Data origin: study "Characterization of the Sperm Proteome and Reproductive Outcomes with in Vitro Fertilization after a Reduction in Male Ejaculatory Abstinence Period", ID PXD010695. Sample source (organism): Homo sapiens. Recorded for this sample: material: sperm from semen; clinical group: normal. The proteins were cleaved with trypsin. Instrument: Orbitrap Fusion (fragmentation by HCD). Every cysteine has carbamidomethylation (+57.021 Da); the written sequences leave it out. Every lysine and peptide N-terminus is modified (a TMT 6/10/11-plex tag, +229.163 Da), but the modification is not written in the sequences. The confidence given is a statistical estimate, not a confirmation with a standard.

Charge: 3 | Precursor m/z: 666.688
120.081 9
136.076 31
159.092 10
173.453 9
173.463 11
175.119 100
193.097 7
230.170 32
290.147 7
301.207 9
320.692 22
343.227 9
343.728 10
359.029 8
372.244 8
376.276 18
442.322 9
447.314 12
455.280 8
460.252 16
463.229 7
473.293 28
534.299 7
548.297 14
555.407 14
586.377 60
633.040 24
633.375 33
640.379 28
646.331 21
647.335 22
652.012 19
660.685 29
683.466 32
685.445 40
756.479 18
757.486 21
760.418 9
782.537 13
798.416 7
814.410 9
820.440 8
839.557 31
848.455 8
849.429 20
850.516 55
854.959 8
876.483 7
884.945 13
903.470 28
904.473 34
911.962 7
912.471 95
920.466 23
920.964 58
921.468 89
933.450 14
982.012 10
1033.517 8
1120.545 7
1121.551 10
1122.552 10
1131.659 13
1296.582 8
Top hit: AATIVATSEGSLWGLDR with a sodium ion in place of a proton (+21.982 Da); the site is not settled, 90%
Source protein: cAMP-dependent protein kinase type II-alpha regulatory subunit (PRKAR2A, P13861)
Labelled peaks: immonium W = 159.09, y_1 = 175.12, whole tag = 230.17, y_2 = 290.15, b_1 = 301.21, b_2 = 372.24, b_3-H2O = 455.28, y_4 = 460.25, b_3 = 473.29, b_4 = 586.38, y_5 = 646.33, parent-H2O+++ = 660.69, b_5 = 685.45, b_6 = 756.48, y_16++ = 849.43, y_8 = 903.47, y_12-NH3 = 1296.58